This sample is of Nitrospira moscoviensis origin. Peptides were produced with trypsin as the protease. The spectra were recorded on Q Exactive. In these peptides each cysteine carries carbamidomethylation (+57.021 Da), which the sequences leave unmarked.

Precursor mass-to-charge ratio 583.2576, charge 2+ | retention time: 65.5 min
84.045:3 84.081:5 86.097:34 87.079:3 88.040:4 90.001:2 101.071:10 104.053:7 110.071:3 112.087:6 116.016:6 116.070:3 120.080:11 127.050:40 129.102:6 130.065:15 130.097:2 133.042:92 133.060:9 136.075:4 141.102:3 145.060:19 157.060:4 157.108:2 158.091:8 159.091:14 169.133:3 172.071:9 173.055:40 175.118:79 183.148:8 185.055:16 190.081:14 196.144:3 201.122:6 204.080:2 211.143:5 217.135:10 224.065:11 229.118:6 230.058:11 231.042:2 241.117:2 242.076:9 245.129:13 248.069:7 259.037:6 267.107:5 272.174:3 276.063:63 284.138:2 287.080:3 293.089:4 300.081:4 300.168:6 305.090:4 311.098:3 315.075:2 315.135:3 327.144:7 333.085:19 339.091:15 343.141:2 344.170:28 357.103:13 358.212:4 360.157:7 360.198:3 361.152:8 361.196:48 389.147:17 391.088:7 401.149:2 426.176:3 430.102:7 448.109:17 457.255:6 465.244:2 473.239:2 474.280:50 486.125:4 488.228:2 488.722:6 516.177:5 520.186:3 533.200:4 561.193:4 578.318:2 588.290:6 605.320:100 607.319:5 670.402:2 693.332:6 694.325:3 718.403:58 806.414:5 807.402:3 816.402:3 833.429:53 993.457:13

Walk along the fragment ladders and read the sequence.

For precursor m/z 583.2576 and charge 2+: neutral mass 1164.501 Da.

y series, read from the C-terminus, starting from water plus a proton (19.018):
y1 175.118: +156.100 = R
y2 361.196: +186.078 = W
y3 474.280: +113.084 = L/I
y4 605.320: +131.040 = M
y5 718.403: +113.083 = L/I
y6 833.429: +115.026 = D
y7 993.457: +160.028 = C(+57.02)
From the last y ion up to MH+: 172.05 = a gap that fits D + G (order open)

The b ions, taken from the N-terminus, build up from a proton (1.007):
b2 173.055: +172.048 = a gap that fits D + G (order open)
b3 333.085: +160.030 = C(+57.02)
b4 448.109: +115.024 = D
b5 561.193: +113.084 = L/I

So far the sequence reads <gap 172.048>CDLMLWR, with masses in place of the unread parts. Any L could be I.

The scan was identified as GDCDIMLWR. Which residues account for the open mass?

Gap 172.048 -> GD (172.048)
The whole peptide comes to 1164.506 Da, against 1164.501 measured.

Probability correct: 0.99
Fragment annotation:
  605.320 y4
  133.042 imm C(cam)
  175.118 y1
  276.063 internal DC
  718.403 y5
  833.429 y6
  474.280 y3
  361.196 y2
  173.055 b2
  86.097 imm L/I
  344.170 y2-NH3
  145.060 a2
  333.085 b3
  389.147 internal CDI
  448.109 b4
  159.091 imm W
  993.457 y7
  245.129 internal IM
  217.135 internal IM-CO
  158.091 y1-NH3
  391.088 internal DCD
  360.157 internal DIM
  104.053 imm M
  248.069 internal DC-CO
  430.102 b4-H2O
  112.087 imm R-NH3
  588.290 y4-NH3
  457.255 y3-NH3
  201.122 internal DI-CO
  229.118 internal DI
  488.722 y7-NH3++
  300.168 internal LW
  533.200 a5
  561.193 b5
  88.040 imm D
  358.212 internal IML
  305.090 a3
  272.174 internal LW-CO
  520.186 internal CDIM
  816.402 y6-NH3
  157.108 y1-H2O
  473.239 internal DIML
  315.075 b3-H2O
  488.228 y7-H2O++